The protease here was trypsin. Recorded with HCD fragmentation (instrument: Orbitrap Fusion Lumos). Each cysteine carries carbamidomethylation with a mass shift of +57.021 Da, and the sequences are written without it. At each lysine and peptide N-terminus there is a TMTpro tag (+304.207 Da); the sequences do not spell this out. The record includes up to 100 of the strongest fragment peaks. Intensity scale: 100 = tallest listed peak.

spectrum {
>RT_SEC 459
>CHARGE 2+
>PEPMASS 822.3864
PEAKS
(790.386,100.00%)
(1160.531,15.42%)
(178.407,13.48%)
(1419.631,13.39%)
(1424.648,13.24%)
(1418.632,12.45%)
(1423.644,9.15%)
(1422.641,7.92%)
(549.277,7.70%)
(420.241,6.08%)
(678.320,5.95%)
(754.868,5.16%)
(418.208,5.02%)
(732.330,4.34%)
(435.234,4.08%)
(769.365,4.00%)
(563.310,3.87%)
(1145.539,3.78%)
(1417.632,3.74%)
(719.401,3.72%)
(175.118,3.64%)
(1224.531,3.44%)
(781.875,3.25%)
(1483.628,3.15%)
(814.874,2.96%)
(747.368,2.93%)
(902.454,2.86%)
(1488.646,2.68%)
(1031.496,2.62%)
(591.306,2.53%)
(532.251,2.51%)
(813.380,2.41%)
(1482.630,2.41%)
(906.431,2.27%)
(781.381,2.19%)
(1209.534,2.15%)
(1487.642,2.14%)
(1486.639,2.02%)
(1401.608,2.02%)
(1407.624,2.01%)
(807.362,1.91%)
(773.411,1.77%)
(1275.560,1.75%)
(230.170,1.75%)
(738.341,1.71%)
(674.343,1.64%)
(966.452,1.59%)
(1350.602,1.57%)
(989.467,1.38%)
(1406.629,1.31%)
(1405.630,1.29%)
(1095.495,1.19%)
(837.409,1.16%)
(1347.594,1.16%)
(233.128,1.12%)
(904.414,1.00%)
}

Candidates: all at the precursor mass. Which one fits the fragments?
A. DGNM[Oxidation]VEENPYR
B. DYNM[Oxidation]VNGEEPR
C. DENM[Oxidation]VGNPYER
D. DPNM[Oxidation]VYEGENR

The peptide is DGNM[Oxidation]VEENPYR (A).

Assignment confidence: secure, 99%
Fragment assignments: 175.12 is y1; 435.23 is y3; 549.28 is y4; 678.32 is y5; 807.36 is y6; 906.43 is y7; 1224.53 is y10; 420.24 is b1; 591.31 is b3; 738.34 is b4; 837.41 is b5; 966.45 is b6; 1095.50 is b7; 1209.53 is b8; 418.21 is y3-NH3; 532.25 is y4-NH3; 989.47 is y8-CH4SO; 1160.53 is y10-CH4SO; 674.34 is b4-CH4SO; 773.41 is b5-CH4SO; 902.45 is b6-CH4SO; 1031.50 is b7-CH4SO; 1145.54 is b8-CH4SO; 563.31 is a3; 790.39 is p-CH4SO++; 813.38 is p-H2O++